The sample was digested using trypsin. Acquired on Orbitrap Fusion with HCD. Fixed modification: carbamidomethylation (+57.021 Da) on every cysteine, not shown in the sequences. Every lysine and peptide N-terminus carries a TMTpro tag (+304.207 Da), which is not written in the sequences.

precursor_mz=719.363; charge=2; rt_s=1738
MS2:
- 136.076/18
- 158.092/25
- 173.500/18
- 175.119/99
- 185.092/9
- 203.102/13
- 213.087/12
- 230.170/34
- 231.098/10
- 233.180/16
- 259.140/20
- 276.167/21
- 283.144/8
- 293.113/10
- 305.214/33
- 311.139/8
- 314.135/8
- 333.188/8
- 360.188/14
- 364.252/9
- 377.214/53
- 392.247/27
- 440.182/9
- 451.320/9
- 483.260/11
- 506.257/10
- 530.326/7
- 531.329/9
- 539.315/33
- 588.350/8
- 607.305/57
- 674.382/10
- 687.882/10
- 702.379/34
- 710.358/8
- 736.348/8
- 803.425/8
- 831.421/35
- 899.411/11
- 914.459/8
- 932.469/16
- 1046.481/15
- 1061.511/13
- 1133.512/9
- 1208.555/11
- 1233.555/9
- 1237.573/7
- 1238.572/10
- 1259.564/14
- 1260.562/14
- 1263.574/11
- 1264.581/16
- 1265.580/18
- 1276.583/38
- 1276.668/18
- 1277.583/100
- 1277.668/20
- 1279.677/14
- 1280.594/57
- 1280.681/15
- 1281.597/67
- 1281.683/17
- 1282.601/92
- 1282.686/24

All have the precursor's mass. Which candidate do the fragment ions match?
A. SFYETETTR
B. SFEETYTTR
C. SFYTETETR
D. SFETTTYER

A, sequence SFYETETTR.

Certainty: 99%
Peak labels:
  136.08 Y immonium
  158.09 y1-17
  175.12 y1
  259.14 y2-17
  276.17 y2
  305.21 tag ion
  360.19 y3-17
  364.25 a1
  377.21 y3
  392.25 b1
  440.18 int. FYE
  506.26 y4
  539.32 b2
  607.31 y5
  674.38 a3
  702.38 b3
  710.36 parent-18^2
  736.35 y6
  803.43 a4
  831.42 b4
  899.41 y7
  914.46 b5-18
  932.47 b5
  1046.48 y8
  1061.51 b6